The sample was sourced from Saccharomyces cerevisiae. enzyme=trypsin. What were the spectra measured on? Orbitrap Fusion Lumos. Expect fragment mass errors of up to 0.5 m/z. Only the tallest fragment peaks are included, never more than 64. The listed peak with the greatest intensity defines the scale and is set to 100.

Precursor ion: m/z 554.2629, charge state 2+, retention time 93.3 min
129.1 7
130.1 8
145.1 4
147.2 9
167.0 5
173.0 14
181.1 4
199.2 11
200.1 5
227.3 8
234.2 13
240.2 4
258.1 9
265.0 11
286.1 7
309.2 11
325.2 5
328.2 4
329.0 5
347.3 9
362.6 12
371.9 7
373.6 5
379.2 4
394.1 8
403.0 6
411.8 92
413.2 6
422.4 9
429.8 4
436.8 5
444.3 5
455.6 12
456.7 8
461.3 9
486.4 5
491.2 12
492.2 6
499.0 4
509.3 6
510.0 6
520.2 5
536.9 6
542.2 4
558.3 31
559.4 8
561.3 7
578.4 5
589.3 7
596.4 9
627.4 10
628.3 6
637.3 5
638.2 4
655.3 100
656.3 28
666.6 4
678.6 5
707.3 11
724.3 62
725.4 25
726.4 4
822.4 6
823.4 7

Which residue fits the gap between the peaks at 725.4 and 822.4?
With a residue mass of 97.1, proline (P) matches the gap of 97.0.

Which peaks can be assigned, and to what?
147.2 y1
234.2 y2
347.3 y3
461.3 y4
558.3 y5
725.4 y6
822.4 y7
411.8 y7^2
173.0 b2
130.1 y1-NH3
444.3 y4-NH3
627.4 y6-H3PO4
707.3 y6-H2O
724.3 y7-H3PO4
145.1 a2
258.1 a3
559.4 y5 M+1
726.4 y6 M+1

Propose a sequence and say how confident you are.
DGLPS[Phospho]PNLSK
ID confidence: 99%

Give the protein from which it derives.
pH-response transcription factor pacC/RIM101 (RIM101, P33400), residues 38 to 47.

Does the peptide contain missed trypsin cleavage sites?
Zero.

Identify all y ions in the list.
y1, y2, y3, y4, y5, y6 and y7.